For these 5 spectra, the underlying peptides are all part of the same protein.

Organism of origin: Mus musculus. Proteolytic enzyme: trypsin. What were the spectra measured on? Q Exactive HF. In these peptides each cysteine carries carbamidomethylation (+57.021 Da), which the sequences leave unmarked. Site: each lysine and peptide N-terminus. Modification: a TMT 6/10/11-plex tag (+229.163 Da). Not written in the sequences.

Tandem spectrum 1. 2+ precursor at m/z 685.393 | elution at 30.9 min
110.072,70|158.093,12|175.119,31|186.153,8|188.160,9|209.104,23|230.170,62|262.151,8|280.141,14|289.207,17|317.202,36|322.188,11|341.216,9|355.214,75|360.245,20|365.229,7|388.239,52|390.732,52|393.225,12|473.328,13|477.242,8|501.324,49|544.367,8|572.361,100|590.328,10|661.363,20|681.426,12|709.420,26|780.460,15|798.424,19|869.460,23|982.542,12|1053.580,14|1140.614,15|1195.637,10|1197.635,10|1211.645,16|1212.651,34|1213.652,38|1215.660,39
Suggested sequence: SALAHALQSSR (confident)
Fragment ions: 572.361 b4; 355.214 b5²⁺; 110.072 imm. H; 230.170 whole tag; 388.239 b2; 390.732 b6²⁺; 501.324 b3; 317.202 b1; 175.119 y1; 709.420 b5; 209.104 int(AH); 869.460 y8; 360.245 a2; 661.363 y6; 798.424 y7; 289.207 a1; 780.460 b6; 1053.580 y10; 280.141 int(AHA); 473.328 a3; 158.093 y1-NH3; 982.542 y9; 681.426 a5; 393.225 int(ALAH); 322.188 int(LAH); 590.328 y5; 477.242 y4; 262.151 y2; 544.367 a4

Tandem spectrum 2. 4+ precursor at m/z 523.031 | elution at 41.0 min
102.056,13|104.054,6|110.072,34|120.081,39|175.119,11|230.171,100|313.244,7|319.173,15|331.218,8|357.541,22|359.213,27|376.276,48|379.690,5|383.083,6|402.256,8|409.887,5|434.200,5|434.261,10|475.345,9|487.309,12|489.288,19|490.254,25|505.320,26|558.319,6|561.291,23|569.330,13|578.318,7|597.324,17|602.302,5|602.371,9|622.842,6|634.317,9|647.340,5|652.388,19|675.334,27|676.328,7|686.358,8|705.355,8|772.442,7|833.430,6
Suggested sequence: EMANM(ox)KEEFEK (confident)
Fragment ions: 230.171 whole tag; 376.276 y1; 120.081 imm. F; 359.213 b1; 675.334 b4; 505.320 y2; 490.254 b2; 561.291 b3; 652.388 y3; 102.056 imm. E; 487.309 y2-H2O; 331.218 a1; 104.054 imm. M; 647.340 a4

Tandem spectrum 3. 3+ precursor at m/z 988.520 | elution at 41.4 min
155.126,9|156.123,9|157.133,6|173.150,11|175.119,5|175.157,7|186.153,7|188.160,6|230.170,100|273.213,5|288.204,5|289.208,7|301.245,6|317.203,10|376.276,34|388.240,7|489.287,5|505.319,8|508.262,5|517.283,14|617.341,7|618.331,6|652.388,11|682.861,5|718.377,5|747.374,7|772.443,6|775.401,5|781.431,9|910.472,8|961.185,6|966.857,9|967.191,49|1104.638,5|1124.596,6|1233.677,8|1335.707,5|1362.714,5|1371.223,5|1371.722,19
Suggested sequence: SAETEKEMANM(ox)KEEFEK (probable)
Fragment ions: 230.170 whole tag; 967.191 prec-CH4SO³⁺; 376.276 y1; 517.283 b3; 652.388 y3; 317.203 b1; 781.431 y4; 1233.677 b7; 910.472 y5; 505.319 y2; 747.374 b5; 617.341 b7²⁺; 388.240 b2; 289.208 a1; 618.331 b4; 775.401 b10²⁺; 489.287 a3; 1104.638 b6; 718.377 b9²⁺; 682.861 b8²⁺

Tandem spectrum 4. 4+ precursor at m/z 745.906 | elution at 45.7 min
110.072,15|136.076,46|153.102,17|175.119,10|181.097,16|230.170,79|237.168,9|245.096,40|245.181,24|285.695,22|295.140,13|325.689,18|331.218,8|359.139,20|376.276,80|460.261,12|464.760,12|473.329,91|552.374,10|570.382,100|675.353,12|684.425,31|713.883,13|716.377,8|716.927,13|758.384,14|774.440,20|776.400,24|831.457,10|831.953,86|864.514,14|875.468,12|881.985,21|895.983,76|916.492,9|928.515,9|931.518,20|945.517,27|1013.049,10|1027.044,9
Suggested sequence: TEGGTTVTVKDDQVYPM(ox)NPPK (confident)
Fragment ions: 570.382 y3; 473.329 y2; 831.953 b12²⁺; 376.276 y1; 230.170 whole tag; 895.983 b13²⁺; 136.076 imm. Y; 245.096 int(PM(ox)); 684.425 y4; 945.517 b14²⁺; 776.400 b6; 285.695 y3²⁺; 359.139 int(PM(ox)N); 774.440 b11²⁺; 758.384 b6-H2O; 864.514 y6-CH4SO; 716.927 b10²⁺; 875.468 b7; 460.261 b2; 675.353 b5; 464.760 y6²⁺; 552.374 y3-H2O; 831.457 y5; 237.168 y2²⁺; 1027.044 b15²⁺; 928.515 y6; 331.218 b1; 716.377 int(KDDQ)

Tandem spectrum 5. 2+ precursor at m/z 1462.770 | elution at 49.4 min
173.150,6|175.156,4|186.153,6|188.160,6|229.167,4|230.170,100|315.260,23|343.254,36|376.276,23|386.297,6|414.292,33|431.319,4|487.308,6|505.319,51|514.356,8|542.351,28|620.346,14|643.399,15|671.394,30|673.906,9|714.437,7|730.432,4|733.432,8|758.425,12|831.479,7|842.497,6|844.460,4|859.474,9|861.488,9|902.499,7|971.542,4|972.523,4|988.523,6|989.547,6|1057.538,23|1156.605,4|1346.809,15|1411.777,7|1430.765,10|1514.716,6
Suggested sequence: LAQESTM(ox)DVENDKQQLDEK (confident)
Fragment ions: 230.170 whole tag; 505.319 y2; 343.254 b1; 414.292 b2; 671.394 b4; 542.351 b3; 376.276 y1; 1057.538 b8-CH4SO; 315.260 a1; 643.399 a4; 1346.809 y7; 620.346 y3; 758.425 b5; 1430.765 prec-CH4SO²⁺; 861.488 y5; 859.474 b6; 733.432 y4; 514.356 a3; 831.479 a6; 902.499 y11²⁺; 487.308 y2-H2O; 386.297 a2; 989.547 y6; 1514.716 b12-CH4SO; 972.523 y6-NH3; 844.460 y5-NH3; 730.432 a5; 1156.605 b9-CH4SO; 971.542 y6-H2O

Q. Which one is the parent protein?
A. Myosin-1 (Myh1, Q5SX40).